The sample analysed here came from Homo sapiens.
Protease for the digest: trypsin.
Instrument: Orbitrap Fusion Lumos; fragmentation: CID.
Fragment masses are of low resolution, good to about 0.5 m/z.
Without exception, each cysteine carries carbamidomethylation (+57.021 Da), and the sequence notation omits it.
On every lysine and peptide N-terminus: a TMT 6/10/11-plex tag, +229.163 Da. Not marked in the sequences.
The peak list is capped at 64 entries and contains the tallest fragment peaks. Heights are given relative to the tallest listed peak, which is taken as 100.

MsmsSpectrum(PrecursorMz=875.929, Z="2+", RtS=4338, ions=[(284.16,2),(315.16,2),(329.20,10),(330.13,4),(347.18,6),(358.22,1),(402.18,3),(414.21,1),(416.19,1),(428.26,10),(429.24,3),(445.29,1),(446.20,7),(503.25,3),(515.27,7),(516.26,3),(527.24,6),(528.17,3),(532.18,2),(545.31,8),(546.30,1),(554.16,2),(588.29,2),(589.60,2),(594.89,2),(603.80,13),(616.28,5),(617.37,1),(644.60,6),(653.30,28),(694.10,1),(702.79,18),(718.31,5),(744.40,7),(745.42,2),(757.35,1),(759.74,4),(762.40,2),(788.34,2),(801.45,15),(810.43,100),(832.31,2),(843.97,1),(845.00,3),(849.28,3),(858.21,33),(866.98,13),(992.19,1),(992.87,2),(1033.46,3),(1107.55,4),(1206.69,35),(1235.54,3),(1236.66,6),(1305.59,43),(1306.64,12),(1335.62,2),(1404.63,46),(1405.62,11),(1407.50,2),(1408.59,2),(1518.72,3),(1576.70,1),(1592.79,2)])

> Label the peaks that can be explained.
* 347.18 = y(3)
* 446.20 = y(4)
* 545.31 = y(5)
* 1033.46 = y(9)
* 358.22 = b(1)
* 445.29 = b(2)
* 718.31 = b(5)
* 832.31 = b(6)
* 1107.55 = b(8)
* 1206.69 = b(9)
* 1305.59 = b(10)
* 1404.63 = b(11)
* 1518.72 = b(12)
* 329.20 = y(3)-H2O
* 527.24 = y(5)-H2O
* 515.27 = b(3)-NH3
* 428.26 = b(2)-NH3 or y(4)-H2O
* 866.98 = prec-H2O++
* 516.26 = b(3)-NH3 iso1
* 546.30 = y(5) iso1
* 1405.62 = b(11) iso1

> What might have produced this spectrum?
#1 QSSGENCDVVVNTL (confidence 0.99)